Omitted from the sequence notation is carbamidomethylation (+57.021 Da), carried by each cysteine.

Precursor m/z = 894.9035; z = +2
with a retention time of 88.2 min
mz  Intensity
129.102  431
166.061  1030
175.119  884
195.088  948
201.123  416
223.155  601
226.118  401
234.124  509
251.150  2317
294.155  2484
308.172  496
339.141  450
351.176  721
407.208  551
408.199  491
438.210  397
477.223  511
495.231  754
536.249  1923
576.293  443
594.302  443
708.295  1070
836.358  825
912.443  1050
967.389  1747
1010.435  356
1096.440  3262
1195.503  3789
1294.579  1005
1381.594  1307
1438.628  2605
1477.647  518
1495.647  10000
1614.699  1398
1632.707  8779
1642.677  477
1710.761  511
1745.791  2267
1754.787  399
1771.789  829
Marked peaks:
y1	175.119
y3	407.208
y4	536.249
y6	708.295
y7	836.358
y8	967.389
y9	1096.440
y10	1195.503
y11	1294.579
y12	1381.594
y13	1438.628
y14	1495.647
y15	1632.707
b2	294.155
b3	351.176
b4	408.199
b5	495.231
b6	594.302
b9++	477.223
b15	1614.699
y14-H2O	1477.647
b6-H2O	576.293
a1	129.102
internal HG	195.088
internal HGGS	339.141
Assignment: [+43.0058]-IHGGSVVEMQGDEMTR, 90%
Mods: carbamylation on the N-terminus; Elemental formula: C71H117N23O27S2; Share of listed intensity explained: 80%; Protein's organism: Rattus norvegicus; Observed mass: 1787.792 Da; Stretches of unproven order: G11-D12, M14-T15

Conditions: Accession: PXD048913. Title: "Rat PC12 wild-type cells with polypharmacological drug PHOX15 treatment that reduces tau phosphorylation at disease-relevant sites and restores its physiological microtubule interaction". This one is from Rattus norvegicus. Digestion enzyme: trypsin. Mass spectrometer used: Q Exactive.